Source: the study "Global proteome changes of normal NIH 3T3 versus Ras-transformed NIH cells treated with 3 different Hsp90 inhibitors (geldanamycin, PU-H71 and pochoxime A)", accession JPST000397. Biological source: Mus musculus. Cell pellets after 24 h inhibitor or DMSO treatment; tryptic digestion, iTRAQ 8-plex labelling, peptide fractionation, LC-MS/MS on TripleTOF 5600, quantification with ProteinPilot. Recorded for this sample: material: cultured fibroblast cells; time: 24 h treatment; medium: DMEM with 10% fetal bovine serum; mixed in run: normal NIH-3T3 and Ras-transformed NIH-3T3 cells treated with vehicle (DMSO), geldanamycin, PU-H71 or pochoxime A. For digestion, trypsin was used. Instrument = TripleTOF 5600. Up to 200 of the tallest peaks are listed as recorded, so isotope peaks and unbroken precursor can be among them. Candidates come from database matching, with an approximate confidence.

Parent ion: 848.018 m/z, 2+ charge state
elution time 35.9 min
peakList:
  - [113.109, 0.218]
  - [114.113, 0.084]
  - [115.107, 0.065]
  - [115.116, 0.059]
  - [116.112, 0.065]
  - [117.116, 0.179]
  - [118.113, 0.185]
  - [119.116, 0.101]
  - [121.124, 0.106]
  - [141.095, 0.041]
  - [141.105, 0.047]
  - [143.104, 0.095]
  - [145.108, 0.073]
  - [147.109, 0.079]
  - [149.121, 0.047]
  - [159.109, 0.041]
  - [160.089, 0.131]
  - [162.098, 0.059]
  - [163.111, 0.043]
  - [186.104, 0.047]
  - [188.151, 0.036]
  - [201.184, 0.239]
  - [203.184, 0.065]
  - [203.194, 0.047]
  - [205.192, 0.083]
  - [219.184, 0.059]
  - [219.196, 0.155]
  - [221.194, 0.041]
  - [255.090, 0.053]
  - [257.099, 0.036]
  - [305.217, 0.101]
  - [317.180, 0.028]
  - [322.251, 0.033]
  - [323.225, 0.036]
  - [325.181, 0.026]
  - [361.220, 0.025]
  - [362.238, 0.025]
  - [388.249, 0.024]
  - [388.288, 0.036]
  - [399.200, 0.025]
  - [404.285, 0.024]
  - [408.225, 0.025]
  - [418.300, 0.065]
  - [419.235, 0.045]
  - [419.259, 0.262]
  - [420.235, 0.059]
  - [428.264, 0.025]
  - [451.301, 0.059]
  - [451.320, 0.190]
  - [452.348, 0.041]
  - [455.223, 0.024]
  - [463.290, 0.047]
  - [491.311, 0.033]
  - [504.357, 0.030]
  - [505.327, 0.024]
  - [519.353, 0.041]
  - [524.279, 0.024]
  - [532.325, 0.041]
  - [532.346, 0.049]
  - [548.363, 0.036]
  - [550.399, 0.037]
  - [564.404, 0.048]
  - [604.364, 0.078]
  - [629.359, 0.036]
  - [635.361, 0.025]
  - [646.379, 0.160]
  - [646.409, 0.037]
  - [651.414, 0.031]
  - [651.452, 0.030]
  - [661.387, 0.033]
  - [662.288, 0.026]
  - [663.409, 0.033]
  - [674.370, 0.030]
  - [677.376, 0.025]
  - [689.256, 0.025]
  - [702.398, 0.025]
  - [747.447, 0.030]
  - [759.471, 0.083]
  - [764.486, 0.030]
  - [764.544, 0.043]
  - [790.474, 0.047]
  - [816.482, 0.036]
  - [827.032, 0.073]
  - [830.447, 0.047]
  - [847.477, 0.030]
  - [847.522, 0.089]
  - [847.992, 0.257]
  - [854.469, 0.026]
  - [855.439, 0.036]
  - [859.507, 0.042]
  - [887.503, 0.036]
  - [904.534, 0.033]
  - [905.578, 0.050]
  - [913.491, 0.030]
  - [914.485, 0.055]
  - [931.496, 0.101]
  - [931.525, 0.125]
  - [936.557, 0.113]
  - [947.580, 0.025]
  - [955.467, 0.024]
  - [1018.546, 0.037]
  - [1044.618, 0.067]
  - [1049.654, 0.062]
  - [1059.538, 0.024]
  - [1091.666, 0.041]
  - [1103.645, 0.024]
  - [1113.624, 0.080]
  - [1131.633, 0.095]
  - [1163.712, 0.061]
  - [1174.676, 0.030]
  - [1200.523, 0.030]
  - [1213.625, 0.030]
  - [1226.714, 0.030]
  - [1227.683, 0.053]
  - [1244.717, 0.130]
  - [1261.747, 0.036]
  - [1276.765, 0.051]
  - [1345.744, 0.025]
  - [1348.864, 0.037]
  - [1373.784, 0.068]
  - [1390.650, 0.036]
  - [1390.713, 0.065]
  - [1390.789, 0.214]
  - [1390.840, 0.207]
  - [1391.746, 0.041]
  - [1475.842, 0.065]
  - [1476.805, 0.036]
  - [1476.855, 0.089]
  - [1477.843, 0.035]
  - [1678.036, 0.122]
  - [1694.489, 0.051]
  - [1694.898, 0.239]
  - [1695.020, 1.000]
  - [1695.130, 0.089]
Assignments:
451.320,y1
564.404,y2
936.557,y6
1049.654,y7
1163.712,y8
1276.765,y9
419.259,b1
532.346,b2
646.379,b3
759.471,b4
816.482,b5
931.525,b6
1044.618,b7
1131.633,b8
1244.717,b9
629.359,b3-NH3
913.491,b6-H2O
914.485,b6-NH3
1113.624,b8-H2O
1226.714,b9-H2O
1227.683,b9-NH3
1103.645,a8
1695.020,parent
113.109,tag reporter
114.113,tag reporter
115.107,tag reporter
115.116,tag reporter
116.112,tag reporter
117.116,tag reporter
118.113,tag reporter
119.116,tag reporter
Peptide: (+304.21)-NINIGDISIK(+304.21)
Posterior probability: 99%
Competing matches: none in contention
Chemical formula: C61[13C]14H131N19[15N]2O22 | Monoisotopic mass: 1694.0188 Da | Matched intensity: 40% | Cleavages seen: 9 of 9 | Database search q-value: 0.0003 | Protein: AP-3 complex subunit sigma-1 (Ap3s1, Q9DCR2) | Residues: 176-185 | Residues whose order the peaks leave open: none